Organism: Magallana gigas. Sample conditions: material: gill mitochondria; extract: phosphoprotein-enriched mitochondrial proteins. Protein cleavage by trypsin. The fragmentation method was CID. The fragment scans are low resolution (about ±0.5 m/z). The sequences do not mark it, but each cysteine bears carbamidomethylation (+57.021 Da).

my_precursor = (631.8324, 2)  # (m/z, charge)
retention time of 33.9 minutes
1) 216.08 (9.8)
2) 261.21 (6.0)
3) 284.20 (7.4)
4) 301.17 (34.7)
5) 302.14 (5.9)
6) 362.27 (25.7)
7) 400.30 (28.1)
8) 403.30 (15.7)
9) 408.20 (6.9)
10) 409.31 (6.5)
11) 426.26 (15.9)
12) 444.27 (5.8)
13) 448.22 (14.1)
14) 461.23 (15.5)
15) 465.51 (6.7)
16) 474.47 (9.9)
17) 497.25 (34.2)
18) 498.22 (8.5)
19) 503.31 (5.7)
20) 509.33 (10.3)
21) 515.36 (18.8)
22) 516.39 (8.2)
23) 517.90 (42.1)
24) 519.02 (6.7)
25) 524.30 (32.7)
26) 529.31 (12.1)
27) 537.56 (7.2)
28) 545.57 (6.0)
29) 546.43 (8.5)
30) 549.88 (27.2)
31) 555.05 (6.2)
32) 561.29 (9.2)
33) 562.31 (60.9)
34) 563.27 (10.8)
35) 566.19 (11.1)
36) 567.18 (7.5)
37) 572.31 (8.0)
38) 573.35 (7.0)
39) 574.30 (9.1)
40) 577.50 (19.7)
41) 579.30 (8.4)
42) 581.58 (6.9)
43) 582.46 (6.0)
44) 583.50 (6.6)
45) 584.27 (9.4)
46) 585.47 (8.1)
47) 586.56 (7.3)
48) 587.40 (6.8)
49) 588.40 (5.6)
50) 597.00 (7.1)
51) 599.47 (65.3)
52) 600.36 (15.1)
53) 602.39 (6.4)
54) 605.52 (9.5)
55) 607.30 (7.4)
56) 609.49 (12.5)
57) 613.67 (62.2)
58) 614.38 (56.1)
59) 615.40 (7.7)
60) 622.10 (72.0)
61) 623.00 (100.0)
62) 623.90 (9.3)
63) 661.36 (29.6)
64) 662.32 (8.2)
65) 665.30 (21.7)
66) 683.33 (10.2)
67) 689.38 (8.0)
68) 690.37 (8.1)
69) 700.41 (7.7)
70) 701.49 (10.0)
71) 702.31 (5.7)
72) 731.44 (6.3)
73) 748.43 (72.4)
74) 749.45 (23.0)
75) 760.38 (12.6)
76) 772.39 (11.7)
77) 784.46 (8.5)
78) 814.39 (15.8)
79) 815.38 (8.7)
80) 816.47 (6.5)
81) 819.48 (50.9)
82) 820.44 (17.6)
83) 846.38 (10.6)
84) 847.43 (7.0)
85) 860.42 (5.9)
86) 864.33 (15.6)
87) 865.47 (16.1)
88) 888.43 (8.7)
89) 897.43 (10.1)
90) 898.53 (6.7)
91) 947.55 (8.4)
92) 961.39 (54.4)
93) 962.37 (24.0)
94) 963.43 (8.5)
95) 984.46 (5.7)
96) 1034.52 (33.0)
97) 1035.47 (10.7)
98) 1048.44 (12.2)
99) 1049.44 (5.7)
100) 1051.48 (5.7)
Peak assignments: prec-H2O++ at 623.00, y8 at 748.43, y6 at 562.31, y9 at 819.48, y11++ at 517.90, b5-H2O at 497.25, y11 at 1034.52, y7 at 661.36, y4 at 362.27, y8 isotope at 749.45, b5 at 515.36, y9 isotope at 820.44, b4-H2O at 426.26, y5 at 461.23, y6 isotope at 563.27, y11 isotope at 1035.47, b7-H2O at 683.33, b7 at 701.49, y10++ at 474.47, b6-H2O at 584.27, a6 at 574.30, b8-H2O at 784.46, y10 at 947.55, b5 isotope at 516.39, y7 isotope at 662.32, b6 at 602.39, y8-NH3 at 731.44, y3 at 261.21, b10-H2O at 984.46, b7 isotope at 702.31
Ranked matches: {"EVSQASVTVTGGK": "very strong, 99%"}
Matched intensity: 40%
Bond coverage: 9 of 12
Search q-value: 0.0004